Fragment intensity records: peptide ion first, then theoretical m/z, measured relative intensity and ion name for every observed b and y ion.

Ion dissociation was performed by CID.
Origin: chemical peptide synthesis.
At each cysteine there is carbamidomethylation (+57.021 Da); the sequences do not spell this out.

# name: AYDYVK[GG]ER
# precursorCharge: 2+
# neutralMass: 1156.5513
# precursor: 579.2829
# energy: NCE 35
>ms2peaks
175.12,4 "y1"
235.11,18 "b2"
304.16,20 "y2"
323.19,1 "y4^2+"
350.13,42 "b3"
404.72,6 "y5^2+"
462.23,42 "y6^2+"
513.20,23 "b4"
543.76,18 "y7^2+"
546.30,100 "y3"
612.27,26 "b5"
645.37,59 "y4"
808.43,45 "y5"
854.40,14 "b6"
923.46,69 "y6"
983.45,8 "b7"

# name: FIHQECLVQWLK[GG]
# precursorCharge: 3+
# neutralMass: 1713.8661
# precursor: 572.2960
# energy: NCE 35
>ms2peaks
199.61,1 "b3^2+"
261.16,75 "b2"
280.66,2 "y3^2+"
344.69,9 "y4^2+"
374.24,31 "y2"
394.23,8 "y5^2+"
398.22,3 "b3"
408.18,11 "b6^2+"
450.77,20 "y6^2+"
464.72,38 "b7^2+"
514.26,62 "b8^2+"
526.28,4 "b4"
530.78,5 "y7^2+"
560.32,65 "y3"
578.28,1 "b9^2+"
655.32,9 "b5"
659.33,3 "y9^2+"
671.32,100 "b10^2+"
688.38,39 "y4"
727.86,89 "y10^2+"
784.41,2 "y11^2+"
787.45,21 "y5"
815.35,9 "b6"
900.53,8 "y6"
928.43,16 "b7"
1027.50,8 "b8"
1155.56,3 "b9"

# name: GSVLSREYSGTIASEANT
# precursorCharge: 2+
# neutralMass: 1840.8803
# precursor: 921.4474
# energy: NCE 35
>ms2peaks
305.15,2 "y3"
357.21,2 "b4"
434.19,4 "y4"
521.22,15 "y5"
569.28,1 "b11^2+"
592.26,22 "y6"
600.35,8 "b6"
625.82,2 "b12^2+"
661.34,3 "b13^2+"
699.83,3 "y13^2+"
705.34,17 "y7"
729.39,12 "b7"
743.34,2 "y14^2+"
769.38,7 "b15^2+"
799.89,5 "y15^2+"
804.90,16 "b16^2+"
806.39,5 "y8"
849.42,1 "y16^2+"
861.92,64 "b17^2+"
863.41,19 "y9"
892.45,54 "b8"
950.44,18 "y10"
979.48,32 "b9"
1036.51,11 "b10"
1113.51,6 "y11"
1137.55,33 "b11"
1242.55,4 "y12"
1250.64,100 "b12"
1321.67,77 "b13"
1398.65,2 "y13"
1408.71,23 "b14"
1485.68,5 "y14"
1537.75,24 "b15"
1608.79,16 "b16"

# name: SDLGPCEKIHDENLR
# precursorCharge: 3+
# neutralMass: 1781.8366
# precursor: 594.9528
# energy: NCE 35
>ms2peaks
203.07,1 "b2"
316.15,3 "b3"
323.66,3 "y5^2+"
373.17,4 "b4"
392.19,11 "y6^2+"
402.25,3 "y3"
444.20,1 "b8^2+"
448.73,1 "y7^2+"
500.74,3 "b9^2+"
512.78,8 "y8^2+"
531.29,9 "y4"
569.27,7 "b10^2+"
577.30,23 "y9^2+"
626.78,5 "b11^2+"
646.32,11 "y5"
657.32,5 "y10^2+"
705.84,60 "y11^2+"
734.35,100 "y12^2+"
759.30,1 "b7"
783.37,7 "y6"
790.90,16 "y13^2+"
804.87,1 "b14^2+"
848.41,4 "y14^2+"
896.46,3 "y7"
1000.48,3 "b9"

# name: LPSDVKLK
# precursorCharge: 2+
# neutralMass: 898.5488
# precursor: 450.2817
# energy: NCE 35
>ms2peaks
211.14,6 "b2"
260.20,1 "y2"
345.21,7 "y6^2+"
388.29,1 "y3"
393.74,100 "y7^2+"
413.20,3 "b4"
487.36,5 "y4"
602.39,3 "y5"
640.37,2 "b6"
689.42,23 "y6"
753.45,3 "b7"
786.47,11 "y7"

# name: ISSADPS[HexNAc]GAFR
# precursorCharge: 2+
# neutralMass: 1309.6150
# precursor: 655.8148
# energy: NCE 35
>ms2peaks
201.12,4 "b2"
322.19,4 "y2"
359.19,6 "b4"
393.22,2 "y3"
419.21,3 "y6^2+"
450.25,7 "y4"
474.22,69 "b5"
476.72,1 "y7^2+"
555.76,19 "y9^2+"
571.27,2 "b6"
599.27,5 "y10^2+"
740.36,1 "y5"
837.41,100 "y6"
918.41,1 "b8"
952.44,30 "y7"
1023.47,6 "y8"
1110.51,19 "y9"

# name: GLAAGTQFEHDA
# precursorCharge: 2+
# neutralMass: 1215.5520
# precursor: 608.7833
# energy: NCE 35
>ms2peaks
205.08,1 "y2"
242.15,19 "b3"
313.19,12 "b4"
342.14,19 "y3"
370.21,6 "b5"
373.66,2 "y6^2+"
424.18,1 "y7^2+"
452.69,2 "y8^2+"
471.26,16 "b6"
488.21,8 "y9^2+"
506.75,8 "b10^2+"
523.73,64 "y10^2+"
564.26,61 "b11^2+"
580.27,10 "y11^2+"
599.31,100 "b7"
618.25,21 "y5"
746.38,19 "b8"
847.36,22 "y7"
875.43,10 "b9"
904.38,68 "y8"
975.42,35 "y9"
1012.48,4 "b10"
1046.45,23 "y10"